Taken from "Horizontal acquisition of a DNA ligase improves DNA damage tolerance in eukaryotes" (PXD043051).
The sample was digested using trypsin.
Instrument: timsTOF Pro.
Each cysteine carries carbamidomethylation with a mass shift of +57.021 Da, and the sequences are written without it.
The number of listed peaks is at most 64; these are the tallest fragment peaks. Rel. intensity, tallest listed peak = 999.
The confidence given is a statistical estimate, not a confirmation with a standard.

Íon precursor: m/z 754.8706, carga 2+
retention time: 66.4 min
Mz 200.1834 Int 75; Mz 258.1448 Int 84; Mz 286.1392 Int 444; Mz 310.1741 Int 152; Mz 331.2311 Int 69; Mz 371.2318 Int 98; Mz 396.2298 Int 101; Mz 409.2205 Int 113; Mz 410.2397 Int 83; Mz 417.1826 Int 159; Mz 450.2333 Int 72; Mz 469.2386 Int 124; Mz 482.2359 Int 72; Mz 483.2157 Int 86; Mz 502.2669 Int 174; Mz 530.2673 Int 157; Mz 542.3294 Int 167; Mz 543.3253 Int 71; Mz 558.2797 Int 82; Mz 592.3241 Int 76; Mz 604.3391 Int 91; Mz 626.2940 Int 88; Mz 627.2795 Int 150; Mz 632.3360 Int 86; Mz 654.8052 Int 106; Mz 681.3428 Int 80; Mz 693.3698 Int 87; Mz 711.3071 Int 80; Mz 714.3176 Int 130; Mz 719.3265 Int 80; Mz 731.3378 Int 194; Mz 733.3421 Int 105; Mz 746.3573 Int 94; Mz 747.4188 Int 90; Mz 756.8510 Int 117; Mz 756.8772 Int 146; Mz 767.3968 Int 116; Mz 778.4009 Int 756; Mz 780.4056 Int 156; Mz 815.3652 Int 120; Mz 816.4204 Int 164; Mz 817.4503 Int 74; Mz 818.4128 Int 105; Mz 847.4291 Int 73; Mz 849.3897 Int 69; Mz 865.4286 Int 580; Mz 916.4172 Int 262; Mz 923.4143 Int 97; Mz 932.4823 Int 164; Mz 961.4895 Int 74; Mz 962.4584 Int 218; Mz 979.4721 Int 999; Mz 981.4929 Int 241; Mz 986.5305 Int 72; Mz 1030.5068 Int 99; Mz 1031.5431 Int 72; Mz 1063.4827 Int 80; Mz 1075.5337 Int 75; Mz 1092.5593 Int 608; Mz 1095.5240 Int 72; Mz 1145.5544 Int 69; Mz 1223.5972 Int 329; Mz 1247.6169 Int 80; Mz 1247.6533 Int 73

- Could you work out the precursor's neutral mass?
  The calculation (m/z − 1.00728) × 2 returns 1507.727 Da.

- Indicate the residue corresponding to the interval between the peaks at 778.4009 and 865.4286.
  The gap amounts to 87.0277; the matching residue is serine (S) at residue mass 87.0320.

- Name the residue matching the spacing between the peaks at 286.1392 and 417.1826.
  Observed difference: 131.0434. Matching residue: methionine (M). Residue mass: 131.0405.

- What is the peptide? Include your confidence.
  #1 DGLMLNSPEELYK: 0.99

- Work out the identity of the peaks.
  a3	258.1448
b3	286.1392
y2	310.1741
b4	417.1826
a5	502.2669
b5	530.2673
b6-H2O	626.2940
b6-NH3	627.2795
y5	681.3428
b7-NH3	714.3176
b7	731.3378
precursor-NH3^2	746.3573
y6	778.4009
y7-H2O	847.4291
y7	865.4286
y8-NH3	962.4584
y8	979.4721
y9-NH3	1075.5337
y9	1092.5593
y10	1223.5972

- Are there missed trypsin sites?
  None were missed.